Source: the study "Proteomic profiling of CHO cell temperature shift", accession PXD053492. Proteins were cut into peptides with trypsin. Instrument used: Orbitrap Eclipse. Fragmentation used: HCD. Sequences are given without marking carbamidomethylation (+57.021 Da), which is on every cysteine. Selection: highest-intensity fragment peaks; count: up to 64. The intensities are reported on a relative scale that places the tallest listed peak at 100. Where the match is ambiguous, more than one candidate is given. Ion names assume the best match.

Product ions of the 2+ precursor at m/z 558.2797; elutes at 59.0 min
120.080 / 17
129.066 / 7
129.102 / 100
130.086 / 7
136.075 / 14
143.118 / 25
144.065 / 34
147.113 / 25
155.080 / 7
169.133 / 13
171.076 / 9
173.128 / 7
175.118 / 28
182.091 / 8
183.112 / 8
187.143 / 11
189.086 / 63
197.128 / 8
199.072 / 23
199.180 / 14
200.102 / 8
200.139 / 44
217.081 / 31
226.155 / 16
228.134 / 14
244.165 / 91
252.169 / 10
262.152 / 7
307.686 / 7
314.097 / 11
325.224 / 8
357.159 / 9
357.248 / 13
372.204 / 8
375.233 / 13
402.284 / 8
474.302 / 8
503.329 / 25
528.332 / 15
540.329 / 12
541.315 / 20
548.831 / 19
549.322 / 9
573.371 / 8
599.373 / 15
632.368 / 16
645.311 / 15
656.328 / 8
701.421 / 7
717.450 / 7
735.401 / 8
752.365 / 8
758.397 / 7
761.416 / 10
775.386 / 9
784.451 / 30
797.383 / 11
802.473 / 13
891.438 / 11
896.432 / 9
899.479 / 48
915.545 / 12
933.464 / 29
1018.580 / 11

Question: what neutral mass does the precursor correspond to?
(m/z − 1.00728) × 2 = 1114.545 Da.

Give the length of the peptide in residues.
It has 10 residues.

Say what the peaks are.
* 147.11 = y1 +K
* 244.17 = y2 +P
* 357.25 = y3 +L
* 599.37 = y5 +EL
* 784.45 = y7 +GQ
* 899.48 = y8 +D
* 217.08 = b2 +DT
* 129.10 = y1-H2O
* 130.09 = y1-NH3
* 226.16 = y2-H2O
* 199.07 = b2-H2O
* 314.10 = b3-H2O
* 189.09 = a2

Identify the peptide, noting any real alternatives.
DTDGQELLPK
Match confidence: almost certain, 99%
Probable second peptide in the scan: QAITQVVISR/2 at m/z 557.83, with y1 175.12, b2 200.10, y3 375.23, y4 474.30, y5 573.37, y7 802.47